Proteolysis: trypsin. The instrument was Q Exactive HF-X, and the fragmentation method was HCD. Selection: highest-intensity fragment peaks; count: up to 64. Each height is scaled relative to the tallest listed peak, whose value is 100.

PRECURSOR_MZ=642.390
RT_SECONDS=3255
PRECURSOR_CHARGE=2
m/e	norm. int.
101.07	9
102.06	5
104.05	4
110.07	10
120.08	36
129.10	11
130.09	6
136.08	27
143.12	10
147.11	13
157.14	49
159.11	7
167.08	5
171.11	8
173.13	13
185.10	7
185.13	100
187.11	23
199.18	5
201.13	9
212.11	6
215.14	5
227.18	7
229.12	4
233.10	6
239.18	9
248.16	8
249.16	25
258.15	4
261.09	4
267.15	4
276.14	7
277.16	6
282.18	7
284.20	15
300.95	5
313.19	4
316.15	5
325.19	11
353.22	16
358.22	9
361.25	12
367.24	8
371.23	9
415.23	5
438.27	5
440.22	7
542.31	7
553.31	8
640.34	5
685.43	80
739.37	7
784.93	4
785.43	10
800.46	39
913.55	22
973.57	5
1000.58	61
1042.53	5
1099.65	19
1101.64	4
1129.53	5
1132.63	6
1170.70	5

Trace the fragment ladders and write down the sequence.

The precursor is at m/z 642.390, its charge is 2+, and its neutral mass is 1282.765 Da.

For the y series, read from the C-terminus and start from water plus a proton (19.018):
y1 147.11: +128.09 = K
y2 248.16: +101.05 = T
y3 361.25: +113.09 = L/I
y ion 685.43: +324.18 = unidentified residues
y ion 800.46: +115.03 = D
y ion 913.55: +113.09 = L/I
y ion 1000.58: +87.03 = S
y ion 1099.65: +99.07 = V
y ion 1170.70: +71.05 = A
MH+ minus the last y ion: 113.07 = L/I

b ladder from the N-terminus, baseline proton = 1.007:
b2 185.13: +184.12 = possibly A + L/I
b3 284.20: +99.07 = V
b4 371.23: +87.03 = S

These singly charged ions give only part of the sequence: LAVSLD[324.18 Da]LTK. Mass does not tell L from I, so L stands for either.

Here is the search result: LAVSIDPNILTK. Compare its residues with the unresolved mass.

PNI accounts for the 324.18 gap (calc. 324.180).
Whole peptide: calculated 1282.750 Da, measured 1282.765.

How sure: 99%
Peak labels: 185.13 b2; 685.43 y6; 1000.58 y9; 157.14 a2; 800.46 y7; 187.11 internal VS; 913.55 y8; 1099.65 y10; 353.22 b4-H2O; 284.20 b3; 147.11 y1; 173.13 internal SI-CO; 361.25 y3; 325.19 internal PNI; 129.10 y1-H2O; 143.12 internal AV-CO; 201.13 internal SI; 371.23 b4; 171.11 internal AV; 248.16 y2; 440.22 internal IDPN; 159.11 internal VS-CO; 227.18 internal IL; 130.09 y1-NH3; 212.11 internal PN; 215.14 internal LT; 1170.70 y11; 199.18 internal IL-CO; 316.15 internal SID; 229.12 internal ID; 258.15 internal AVS